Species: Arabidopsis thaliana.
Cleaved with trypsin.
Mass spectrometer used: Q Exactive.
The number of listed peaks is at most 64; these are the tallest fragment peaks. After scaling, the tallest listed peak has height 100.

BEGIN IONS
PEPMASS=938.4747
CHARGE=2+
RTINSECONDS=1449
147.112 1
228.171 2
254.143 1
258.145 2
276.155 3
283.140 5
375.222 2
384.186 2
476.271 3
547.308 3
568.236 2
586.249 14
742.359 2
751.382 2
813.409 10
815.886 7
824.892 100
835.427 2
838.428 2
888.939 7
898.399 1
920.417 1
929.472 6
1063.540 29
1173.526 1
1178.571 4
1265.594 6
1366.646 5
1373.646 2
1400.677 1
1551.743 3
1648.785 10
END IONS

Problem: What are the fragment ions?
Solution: 147.112 y1 +K, 276.155 y2 +E, 375.222 y3 +V, 476.271 y4 +T, 547.308 y5 +A, 838.428 y8 +SGF, 1063.540 y10 +PQ, 1178.571 y11 +D, 1265.594 y12 +S, 1366.646 y13 +T, 1648.785 y16 +PGQ, 824.892 y16 2+, 888.939 y17 2+ +K, 228.171 b2 +VK, 813.409 b8, 1400.677 b14, 258.145 y2-H2O, 815.886 y16-H2O 2+, 742.359 b15-H2O 2+, 929.472 prec-H2O 2+, 283.140 internal-PGQ, 384.186 internal-PGQT, 586.249 internal-PGQTSD

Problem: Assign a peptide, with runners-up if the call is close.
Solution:
1. VKPGQTSDPQSGFATVEK (prob. 99%)

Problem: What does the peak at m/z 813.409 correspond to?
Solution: m/z 813.409 represents b8, namely the first 8 residues (VKPGQTSD), charge 1+.

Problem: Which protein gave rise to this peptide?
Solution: SART-1 family protein DOT2 (DOT2, Q9LFE0), residues 764 to 781 (not unique: other genes encoding it, 1).

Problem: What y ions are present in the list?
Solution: y1, y2, y3, y4, y5, y8, y10, y11, y12, y13, y16 and y17.